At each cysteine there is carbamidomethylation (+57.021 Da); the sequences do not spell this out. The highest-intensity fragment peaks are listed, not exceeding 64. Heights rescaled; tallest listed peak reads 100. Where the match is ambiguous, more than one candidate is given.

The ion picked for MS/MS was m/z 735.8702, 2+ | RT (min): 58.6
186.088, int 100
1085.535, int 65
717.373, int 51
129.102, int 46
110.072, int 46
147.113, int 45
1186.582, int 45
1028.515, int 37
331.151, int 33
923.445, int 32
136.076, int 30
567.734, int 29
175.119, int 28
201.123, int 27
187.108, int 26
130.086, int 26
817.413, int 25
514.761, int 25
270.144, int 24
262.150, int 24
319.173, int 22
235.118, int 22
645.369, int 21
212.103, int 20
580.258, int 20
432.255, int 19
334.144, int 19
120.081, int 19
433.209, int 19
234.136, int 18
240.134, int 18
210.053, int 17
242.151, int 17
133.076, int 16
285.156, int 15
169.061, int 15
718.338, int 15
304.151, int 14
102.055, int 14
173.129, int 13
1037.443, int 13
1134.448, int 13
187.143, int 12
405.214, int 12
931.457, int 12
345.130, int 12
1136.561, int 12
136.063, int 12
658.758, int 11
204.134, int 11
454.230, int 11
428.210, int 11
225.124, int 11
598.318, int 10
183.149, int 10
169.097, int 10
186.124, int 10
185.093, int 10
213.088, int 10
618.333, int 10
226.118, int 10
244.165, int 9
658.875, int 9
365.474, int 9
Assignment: ANVTGPNGDNVIGSR, 99%
Mods: none | Elemental formula: C59H99N21O23 | Precursor mass error: +2.4 ppm | Explained intensity: 33% | Cleavages seen: 11 of 14 | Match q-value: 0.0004 | Protein's organism: Caenorhabditis elegans | Termini: one end was not made by the enzyme
Peak labels:
186.088, int 100 [b2]
1085.535, int 65 [y11]
717.373, int 51 [n/a]
129.102, int 46 [n/a]
110.072, int 46 [n/a]
147.113, int 45 [n/a]
1186.582, int 45 [y12]
1028.515, int 37 [y10]
331.151, int 33 [n/a]
923.445, int 32 [n/a]
136.076, int 30 [n/a]
567.734, int 29 [n/a]
175.119, int 28 [y1]
201.123, int 27 [n/a]
187.108, int 26 [n/a]
130.086, int 26 [n/a]
817.413, int 25 [y8]
514.761, int 25 [y10(2+)]
270.144, int 24 [n/a]
262.150, int 24 [y2]
319.173, int 22 [y3]
235.118, int 22 [n/a]
645.369, int 21 [y6]
212.103, int 20 [n/a]
580.258, int 20 [n/a]
432.255, int 19 [y4]
334.144, int 19 [n/a]
120.081, int 19 [n/a]
433.209, int 19 [n/a]
234.136, int 18 [n/a]
240.134, int 18 [n/a]
210.053, int 17 [n/a]
242.151, int 17 [n/a]
133.076, int 16 [n/a]
285.156, int 15 [b3]
169.061, int 15 [b2-NH3]
718.338, int 15 [n/a]
304.151, int 14 [n/a]
102.055, int 14 [n/a]
173.129, int 13 [n/a]
1037.443, int 13 [n/a]
1134.448, int 13 [n/a]
187.143, int 12 [n/a]
405.214, int 12 [n/a]
931.457, int 12 [y9]
345.130, int 12 [n/a]
1136.561, int 12 [n/a]
136.063, int 12 [n/a]
658.758, int 11 [n/a]
204.134, int 11 [n/a]
454.230, int 11 [n/a]
428.210, int 11 [n/a]
225.124, int 11 [n/a]
598.318, int 10 [n/a]
183.149, int 10 [n/a]
169.097, int 10 [n/a]
186.124, int 10 [n/a]
185.093, int 10 [n/a]
213.088, int 10 [n/a]
618.333, int 10 [n/a]
226.118, int 10 [n/a]
244.165, int 9 [n/a]
658.875, int 9 [n/a]
365.474, int 9 [n/a]

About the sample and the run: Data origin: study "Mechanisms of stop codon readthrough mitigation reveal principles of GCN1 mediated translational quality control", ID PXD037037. The study's record names Caenorhabditis elegans and Homo sapiens. Proteins were cut into peptides with trypsin. Recorded with HCD fragmentation (instrument: Q Exactive HF).